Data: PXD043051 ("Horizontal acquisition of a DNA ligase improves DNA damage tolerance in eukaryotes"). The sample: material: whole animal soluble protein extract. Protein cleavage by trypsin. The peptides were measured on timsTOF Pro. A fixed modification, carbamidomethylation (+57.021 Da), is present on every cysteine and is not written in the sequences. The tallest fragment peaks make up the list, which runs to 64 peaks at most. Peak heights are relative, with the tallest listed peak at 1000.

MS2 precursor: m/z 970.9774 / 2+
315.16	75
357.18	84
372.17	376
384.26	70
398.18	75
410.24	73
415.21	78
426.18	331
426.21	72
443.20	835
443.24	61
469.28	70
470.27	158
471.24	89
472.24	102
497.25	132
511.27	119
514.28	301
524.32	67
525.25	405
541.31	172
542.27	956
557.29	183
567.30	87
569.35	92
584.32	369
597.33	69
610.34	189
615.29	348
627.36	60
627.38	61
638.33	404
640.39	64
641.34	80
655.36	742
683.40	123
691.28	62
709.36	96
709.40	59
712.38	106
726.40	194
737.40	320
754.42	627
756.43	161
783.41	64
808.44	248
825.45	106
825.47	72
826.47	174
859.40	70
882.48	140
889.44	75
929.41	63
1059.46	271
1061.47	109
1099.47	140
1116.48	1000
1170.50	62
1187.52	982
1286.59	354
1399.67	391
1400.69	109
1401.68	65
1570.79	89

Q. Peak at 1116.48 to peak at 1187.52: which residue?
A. The residue matching the gap of 71.04 is alanine (A), residue mass 71.04.

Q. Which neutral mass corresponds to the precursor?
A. Take the m/z, subtract 1.00728, multiply what remains by 2, and you get 1939.940 Da.

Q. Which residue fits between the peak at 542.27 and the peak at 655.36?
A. Gap of 113.09 observed, consistent with residue mass 113.08 for leucine or isoleucine (L/I).

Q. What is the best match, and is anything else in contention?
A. ANWAVLVAGSNGWYNYR - 0.98

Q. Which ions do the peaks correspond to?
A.
- b3, 372.17
- a4, 415.21
- b4-NH3, 426.18
- b4, 443.20
- int(WAVL), 470.27
- int(NWAV), 471.24
- a5, 514.28
- b5-NH3, 525.25
- b5, 542.27
- y4, 615.29
- a6, 627.36
- b6-NH3, 638.33
- b6, 655.36
- b7-NH3, 737.40
- b7, 754.42
- b8-NH3, 808.44
- b8, 825.45
- b9, 882.48
- y8, 1059.46
- y9-NH3, 1099.47
- y9, 1116.48
- y10-NH3, 1170.50
- y10, 1187.52
- y11, 1286.59
- y12, 1399.67